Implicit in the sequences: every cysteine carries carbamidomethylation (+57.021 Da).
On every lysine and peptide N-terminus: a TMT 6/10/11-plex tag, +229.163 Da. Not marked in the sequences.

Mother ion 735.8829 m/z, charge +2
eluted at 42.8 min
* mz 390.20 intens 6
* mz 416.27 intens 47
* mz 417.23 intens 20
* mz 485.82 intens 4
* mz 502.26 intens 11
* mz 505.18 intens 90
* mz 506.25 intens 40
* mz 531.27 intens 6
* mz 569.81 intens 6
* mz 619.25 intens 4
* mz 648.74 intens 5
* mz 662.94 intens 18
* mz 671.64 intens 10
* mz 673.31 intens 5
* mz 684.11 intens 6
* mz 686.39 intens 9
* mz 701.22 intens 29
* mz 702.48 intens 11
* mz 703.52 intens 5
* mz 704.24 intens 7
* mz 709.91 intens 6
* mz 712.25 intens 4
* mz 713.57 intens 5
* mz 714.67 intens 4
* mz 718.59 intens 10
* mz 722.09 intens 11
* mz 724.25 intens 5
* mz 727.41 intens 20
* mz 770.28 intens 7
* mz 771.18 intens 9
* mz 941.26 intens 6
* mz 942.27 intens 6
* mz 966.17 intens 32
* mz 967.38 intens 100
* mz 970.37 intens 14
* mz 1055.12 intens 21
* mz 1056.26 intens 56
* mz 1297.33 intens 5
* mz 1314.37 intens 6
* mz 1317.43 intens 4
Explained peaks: 416.27 y4+; 531.27 y5+ +N(+0.98); 966.17 y10+; 390.20 b1+ +C; 505.18 b2+ +D; 701.22 b4+ +PV; 506.25 b2+ 13C
Leading candidate: CDPVPAAN(+0.98)GAIR (0.98)
Calculated mass: 1469.7500 Da
Explained intensity: 37%
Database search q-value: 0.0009
Source protein: E3 ubiquitin-protein ligase TRIM33 (TRIM33, Q9UPN9)
Species: Homo sapiens
Neutral mass: 1469.751 Da

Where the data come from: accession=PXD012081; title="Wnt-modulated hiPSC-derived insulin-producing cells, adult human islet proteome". The biological source of the sample is Homo sapiens. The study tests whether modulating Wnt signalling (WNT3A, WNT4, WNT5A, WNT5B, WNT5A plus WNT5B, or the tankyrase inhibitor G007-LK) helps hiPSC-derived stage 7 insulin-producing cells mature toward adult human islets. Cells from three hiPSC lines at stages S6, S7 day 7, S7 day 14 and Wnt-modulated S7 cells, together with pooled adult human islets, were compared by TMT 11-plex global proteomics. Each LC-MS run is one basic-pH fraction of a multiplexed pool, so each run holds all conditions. Experimental condition: run type: fraction series; material: hiPSC-derived pancreatic endocrine cells and adult pancreatic islets (mixed in TMT pool); extract: basic pH reversed-phase peptide fraction. The digest was prepared with trypsin. MS/MS on Orbitrap Fusion, fragmentation by CID. The fragment scans are low resolution (about ±0.5 m/z).